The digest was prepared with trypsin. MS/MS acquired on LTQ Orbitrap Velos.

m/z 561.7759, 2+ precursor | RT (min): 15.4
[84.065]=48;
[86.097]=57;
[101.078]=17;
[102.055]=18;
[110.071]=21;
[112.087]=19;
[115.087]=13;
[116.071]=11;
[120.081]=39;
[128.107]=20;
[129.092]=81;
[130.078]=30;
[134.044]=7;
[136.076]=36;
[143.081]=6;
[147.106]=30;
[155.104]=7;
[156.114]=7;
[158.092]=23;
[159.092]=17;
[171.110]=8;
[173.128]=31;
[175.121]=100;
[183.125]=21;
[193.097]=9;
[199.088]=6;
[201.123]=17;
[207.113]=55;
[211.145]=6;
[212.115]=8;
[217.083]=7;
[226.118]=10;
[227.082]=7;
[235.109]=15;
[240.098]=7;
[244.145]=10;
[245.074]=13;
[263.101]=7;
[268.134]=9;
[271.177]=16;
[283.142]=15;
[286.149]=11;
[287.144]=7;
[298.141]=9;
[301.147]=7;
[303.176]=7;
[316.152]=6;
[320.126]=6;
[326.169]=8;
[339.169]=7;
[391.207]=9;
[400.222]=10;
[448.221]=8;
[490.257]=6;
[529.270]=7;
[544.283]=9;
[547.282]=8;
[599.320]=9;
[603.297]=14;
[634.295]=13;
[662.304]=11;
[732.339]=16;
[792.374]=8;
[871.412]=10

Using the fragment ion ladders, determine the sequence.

The 2+ precursor ion, m/z 561.7759, has neutral mass 1121.537 Da.

From the C-terminus, the y series, with water plus one proton (19.018) as its origin:
y1 175.121: +156.103 = R
y2 303.176: +128.055 = Q
y4 603.297: +300.121 = maybe H + Y, or N + W; order not shown
y5 732.339: +129.042 = E
From the final y ion to the whole peptide (MH+): 390.21 = a stretch that the mass alone does not identify

From a start of one proton (1.007), the b ions read from the N-terminal end:
b2 235.109: +234.102 = maybe A + Y, or F + S, or H + P; order not shown
b3 391.207: +156.098 = R
b5 634.295: +243.088 = maybe D + Q, or E + N, or G + W; order not shown
Spacing between the final b ion and MH+ minus water: 470.24 = a stretch that the mass alone does not identify

Across the two ladders, b 634.295 to the complement of y 603.297: 114.04 = N
Across the two ladders, b 634.295 to the complement of y 303.176: 186.08 = W

Together the steps give {234.102}RENWQR, with each open stretch written as its mass.

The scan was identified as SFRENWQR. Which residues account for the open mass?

- SF: calculated 234.100, observed 234.102
Total: 1121.537 Da calculated, 1121.537 Da from the precursor.

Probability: 99%
Ions assigned:
- Imm-E, 102.055
- Imm-R-NH3, 112.087
- Imm-F, 120.081
- y(1)-NH3, 158.092
- Imm-W, 159.092
- y(1), 175.121
- a(2), 207.113
- b(2), 235.109
- y(2)-NH3, 286.149
- y(2), 303.176
- b(3), 391.207
- y(4), 603.297
- b(5), 634.295
- y(5), 732.339
- y(6)-NH3, 871.412